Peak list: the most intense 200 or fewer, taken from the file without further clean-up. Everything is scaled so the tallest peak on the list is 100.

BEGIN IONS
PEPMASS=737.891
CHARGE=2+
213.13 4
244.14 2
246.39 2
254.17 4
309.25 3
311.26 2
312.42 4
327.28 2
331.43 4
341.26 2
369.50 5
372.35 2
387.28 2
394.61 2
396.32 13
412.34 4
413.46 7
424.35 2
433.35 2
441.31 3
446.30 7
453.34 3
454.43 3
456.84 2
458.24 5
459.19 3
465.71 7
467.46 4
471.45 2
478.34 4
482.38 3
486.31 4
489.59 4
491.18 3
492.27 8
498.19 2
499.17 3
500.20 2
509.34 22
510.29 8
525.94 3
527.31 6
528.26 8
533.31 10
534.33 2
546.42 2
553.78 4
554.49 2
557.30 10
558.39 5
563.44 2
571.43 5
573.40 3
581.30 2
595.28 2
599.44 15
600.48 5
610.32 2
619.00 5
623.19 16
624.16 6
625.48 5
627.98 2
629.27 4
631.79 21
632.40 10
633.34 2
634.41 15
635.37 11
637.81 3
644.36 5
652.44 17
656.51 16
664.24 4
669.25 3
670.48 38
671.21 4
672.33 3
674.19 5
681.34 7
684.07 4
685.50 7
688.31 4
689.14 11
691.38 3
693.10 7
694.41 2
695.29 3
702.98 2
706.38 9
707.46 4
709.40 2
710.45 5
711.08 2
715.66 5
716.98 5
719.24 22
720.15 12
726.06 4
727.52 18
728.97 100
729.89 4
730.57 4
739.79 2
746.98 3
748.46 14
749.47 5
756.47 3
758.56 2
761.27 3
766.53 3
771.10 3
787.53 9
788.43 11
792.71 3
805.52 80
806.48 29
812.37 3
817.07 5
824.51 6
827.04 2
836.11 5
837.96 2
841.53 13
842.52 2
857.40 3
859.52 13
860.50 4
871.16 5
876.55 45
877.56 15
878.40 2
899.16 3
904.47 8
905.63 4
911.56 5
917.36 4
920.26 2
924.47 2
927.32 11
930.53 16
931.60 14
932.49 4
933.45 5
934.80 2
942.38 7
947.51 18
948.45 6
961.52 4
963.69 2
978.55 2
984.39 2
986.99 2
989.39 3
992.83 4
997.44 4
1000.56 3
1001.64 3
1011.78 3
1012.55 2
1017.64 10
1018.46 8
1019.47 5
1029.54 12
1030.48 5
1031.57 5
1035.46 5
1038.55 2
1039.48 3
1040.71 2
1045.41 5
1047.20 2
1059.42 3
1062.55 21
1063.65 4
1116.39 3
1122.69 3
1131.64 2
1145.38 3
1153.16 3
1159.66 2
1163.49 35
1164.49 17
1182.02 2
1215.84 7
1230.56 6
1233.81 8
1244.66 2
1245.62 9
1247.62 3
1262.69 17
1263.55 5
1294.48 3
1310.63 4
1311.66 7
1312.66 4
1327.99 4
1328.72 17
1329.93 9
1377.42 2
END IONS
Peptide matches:
#1 VIVTDAAGNTSDALK (near certain, 99%)
PTMs: none
Cleavages seen: 11 of 14
Stretches of unproven order: V1-I2, D12-L14
Marked peaks:
| m/z | ion |
|---|---|
| 396.32 | b4-NH3 |
| 446.30 | y4 |
| 533.31 | y5 |
| 534.33 | y5 M+1 |
| 571.43 | a6 |
| 599.44 | b6 |
| 600.48 | b6 M+1 |
| 631.79 | y13++ |
| 634.41 | y6 |
| 652.44 | b7-H2O |
| 670.48 | b7 |
| 727.52 | b8 |
| 728.97 | parent-H2O++ |
| 748.46 | y7 |
| 749.47 | y7 M+1 |
| 787.53 | y8-H2O |
| 788.43 | y8-NH3 |
| 805.52 | y8 |
| 806.48 | y8 M+1 |
| 824.51 | b9-NH3 |
| 841.53 | b9 |
| 842.52 | b9 M+1 |
| 859.52 | y9-NH3 |
| 860.50 | y9-NH3 M+1 |
| 876.55 | y9 |
| 877.56 | y9 M+1 |
| 930.53 | y10-NH3 |
| 947.51 | y10 |
| 948.45 | y10 M+1 |
| 1029.54 | b11 |
| 1030.48 | b11 M+1 |
| 1062.55 | y11 |
| 1063.65 | y11 M+1 |
| 1163.49 | y12 |
| 1164.49 | y12 M+1 |
| 1244.66 | y13-H2O |
| 1245.62 | y13-NH3 |
| 1262.69 | y13 |
| 1263.55 | y13 M+1 |
| 1328.72 | b14 |

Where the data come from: Species listed for the study: Bathymodiolus thermophilus and Bathymodiolus azoricus. Sample conditions: material: gill tissue. Protease: trypsin. Fragment tolerance: 0.5 m/z.